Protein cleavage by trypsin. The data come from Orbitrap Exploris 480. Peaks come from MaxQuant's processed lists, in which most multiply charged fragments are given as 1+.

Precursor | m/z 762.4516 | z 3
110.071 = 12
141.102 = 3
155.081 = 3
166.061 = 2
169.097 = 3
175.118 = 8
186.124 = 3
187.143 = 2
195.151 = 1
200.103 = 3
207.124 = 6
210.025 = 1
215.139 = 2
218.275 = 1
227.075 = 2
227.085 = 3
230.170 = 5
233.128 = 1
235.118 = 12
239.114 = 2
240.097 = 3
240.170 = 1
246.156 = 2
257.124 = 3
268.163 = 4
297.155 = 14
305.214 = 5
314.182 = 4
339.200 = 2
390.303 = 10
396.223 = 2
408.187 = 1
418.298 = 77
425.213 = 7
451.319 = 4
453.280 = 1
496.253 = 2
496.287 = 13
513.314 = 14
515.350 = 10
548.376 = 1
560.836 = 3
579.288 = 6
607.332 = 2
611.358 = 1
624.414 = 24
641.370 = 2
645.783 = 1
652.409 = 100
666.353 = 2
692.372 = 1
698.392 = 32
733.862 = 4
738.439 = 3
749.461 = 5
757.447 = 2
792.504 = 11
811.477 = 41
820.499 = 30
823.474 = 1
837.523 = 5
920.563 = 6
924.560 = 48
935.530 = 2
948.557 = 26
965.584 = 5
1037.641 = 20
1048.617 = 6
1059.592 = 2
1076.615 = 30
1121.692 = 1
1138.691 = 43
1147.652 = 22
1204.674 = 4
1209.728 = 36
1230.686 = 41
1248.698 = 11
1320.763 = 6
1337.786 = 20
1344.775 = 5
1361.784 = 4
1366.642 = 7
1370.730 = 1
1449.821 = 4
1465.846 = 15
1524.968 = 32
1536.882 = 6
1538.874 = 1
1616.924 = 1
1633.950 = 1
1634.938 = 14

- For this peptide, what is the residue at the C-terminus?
  Arginine, symbol R.

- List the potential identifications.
  * (+304.21)-IPHPAQQATIILGQPGIAR, 0.99

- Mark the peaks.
  m/z 110.071: imm H
m/z 141.102: int PA-CO
m/z 155.081: int PG
m/z 169.097: int PA
m/z 175.118: y_1
m/z 187.143: int TI-CO
m/z 200.103: int AQ
m/z 207.124: int PH-CO
m/z 215.139: int TI
m/z 235.118: int PH
m/z 246.156: y_2
m/z 257.124: int QQ
m/z 268.163: int PGI
m/z 297.155: int PAQ
m/z 305.214: intact tag
m/z 339.200: int PGIA
m/z 390.303: a_1
m/z 396.223: int LGQP
m/z 418.298: b_1
m/z 425.213: int PAQQ
m/z 496.253: int PAQQA
m/z 496.287: y_5-NH3
m/z 513.314: y_5
m/z 515.350: b_2
m/z 624.414: a_3
m/z 641.370: y_6
m/z 652.409: b_3
m/z 698.392: y_7
m/z 749.461: b_4
m/z 792.504: a_5
m/z 811.477: y_8
m/z 820.499: b_5
m/z 920.563: a_6
m/z 924.560: y_9
m/z 948.557: b_6
m/z 1037.641: y_10
m/z 1048.617: a_7
m/z 1059.592: b_7-NH3
m/z 1076.615: b_7
m/z 1138.691: y_11
m/z 1147.652: b_8
m/z 1209.728: y_12
m/z 1230.686: b_9-H2O
m/z 1248.698: b_9
m/z 1320.763: y_13-NH3
m/z 1337.786: y_13
m/z 1361.784: b_10
m/z 1465.846: y_14
m/z 1536.882: y_15

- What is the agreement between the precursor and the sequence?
  That is an error of -0.5 ppm, since the calculated m/z is 762.4520.

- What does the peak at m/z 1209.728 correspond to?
  At m/z 1209.728 the ion is y_12, which denotes the last 12 residues (ATIILGQPGIAR), charge 1+.

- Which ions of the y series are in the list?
  y1, y2, y5, y6, y7, y8, y9, y10, y11, y12, y13, y14 and y15.

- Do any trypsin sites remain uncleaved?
  No missed sites.